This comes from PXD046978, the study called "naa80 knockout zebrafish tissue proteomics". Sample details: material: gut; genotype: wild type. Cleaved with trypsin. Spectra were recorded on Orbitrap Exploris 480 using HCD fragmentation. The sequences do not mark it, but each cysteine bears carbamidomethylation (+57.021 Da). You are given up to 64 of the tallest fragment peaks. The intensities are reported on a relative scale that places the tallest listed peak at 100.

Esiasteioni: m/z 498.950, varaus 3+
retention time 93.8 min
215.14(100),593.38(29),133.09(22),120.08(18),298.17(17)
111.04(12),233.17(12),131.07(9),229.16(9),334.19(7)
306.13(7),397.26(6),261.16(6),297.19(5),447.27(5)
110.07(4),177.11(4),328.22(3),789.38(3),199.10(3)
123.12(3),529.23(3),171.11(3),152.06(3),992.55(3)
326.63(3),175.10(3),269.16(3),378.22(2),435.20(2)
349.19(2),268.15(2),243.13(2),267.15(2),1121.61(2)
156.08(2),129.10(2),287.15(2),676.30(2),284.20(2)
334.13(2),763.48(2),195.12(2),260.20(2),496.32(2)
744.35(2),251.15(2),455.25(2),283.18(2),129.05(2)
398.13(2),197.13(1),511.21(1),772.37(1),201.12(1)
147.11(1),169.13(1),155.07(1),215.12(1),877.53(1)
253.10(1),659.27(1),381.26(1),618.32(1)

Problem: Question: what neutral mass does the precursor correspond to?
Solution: By the relation M = (m/z − 1.00728) × 3, M is 1493.828 Da.

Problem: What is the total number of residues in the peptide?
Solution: Its length is 13 residues.

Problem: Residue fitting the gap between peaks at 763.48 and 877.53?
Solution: The separation is 114.05, consistent with asparagine (N) at residue mass 114.04.

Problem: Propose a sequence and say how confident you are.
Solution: IFLEDNGLPVHIK (99%)

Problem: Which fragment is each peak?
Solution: 593.38 y5 | 120.08 immonium F | 233.17 a2 | 334.19 PVH internal | 397.26 y3 | 261.16 b2 | 297.19 y5^2 | 447.27 LPVH internal | 110.07 immonium H | 789.38 b7 | 992.55 y9 | 1121.61 y10 | 129.10 y1-18 | 763.48 y7 | 260.20 y2 | 496.32 y4 | 147.11 y1 | 877.53 y8 | 618.32 b5

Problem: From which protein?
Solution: Cytochrome c oxidase subunit 7A1, mitochondrial (cox7a1, Q08CE7), residues 32 to 44.

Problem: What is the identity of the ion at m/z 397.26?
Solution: The identity of the m/z 397.26 peak is y3: the last 3 residues (HIK), charge 1+.

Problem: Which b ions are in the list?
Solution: b2, b5 and b7.

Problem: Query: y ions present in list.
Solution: y1, y2, y3, y4, y5, y7, y8, y9 and y10.